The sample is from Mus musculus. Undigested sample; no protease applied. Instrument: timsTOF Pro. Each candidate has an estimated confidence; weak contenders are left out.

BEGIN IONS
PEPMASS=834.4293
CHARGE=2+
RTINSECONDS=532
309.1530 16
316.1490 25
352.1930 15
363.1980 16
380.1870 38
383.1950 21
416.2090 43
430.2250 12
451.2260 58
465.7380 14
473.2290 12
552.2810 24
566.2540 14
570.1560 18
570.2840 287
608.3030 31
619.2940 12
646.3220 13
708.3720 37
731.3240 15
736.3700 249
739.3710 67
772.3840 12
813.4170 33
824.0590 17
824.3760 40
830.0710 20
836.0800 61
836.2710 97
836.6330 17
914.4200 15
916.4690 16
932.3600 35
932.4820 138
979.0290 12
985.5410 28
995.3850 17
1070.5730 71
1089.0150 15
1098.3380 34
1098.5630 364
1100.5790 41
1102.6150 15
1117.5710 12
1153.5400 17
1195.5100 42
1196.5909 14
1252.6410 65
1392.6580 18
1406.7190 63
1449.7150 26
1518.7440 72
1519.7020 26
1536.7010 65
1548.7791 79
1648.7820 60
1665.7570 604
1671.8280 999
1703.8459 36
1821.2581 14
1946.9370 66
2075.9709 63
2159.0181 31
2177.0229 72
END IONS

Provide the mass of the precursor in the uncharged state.
1666.844 Da, where the mass equals 2 times (m/z − 1.00728).

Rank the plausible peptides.
RPEPQQPPPAPGPGAAT
Posterior probability: 0.99

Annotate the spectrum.
int(PGPG) = 309.15, int(PPPA) = 363.20, int(PGPGA) = 380.19, b3+ = 383.20, y5+ = 416.21, int(PQQP) = 451.23, b8++ = 465.74, y6+ = 473.23, y7-H2O+ = 552.28, y7+ = 570.28, b5+ = 608.30, a6+ = 708.37, b6+ = 736.37, b15++ = 739.37, y11+ = 932.48, a10+ = 1070.57, b10+ = 1098.56, b12+ = 1252.64, b14+ = 1406.72, b16+ = 1548.78

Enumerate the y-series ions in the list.
y5, y6, y7 and y11.

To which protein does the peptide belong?
Synapsin-2 (Syn2, Q64332), residues 28 to 44.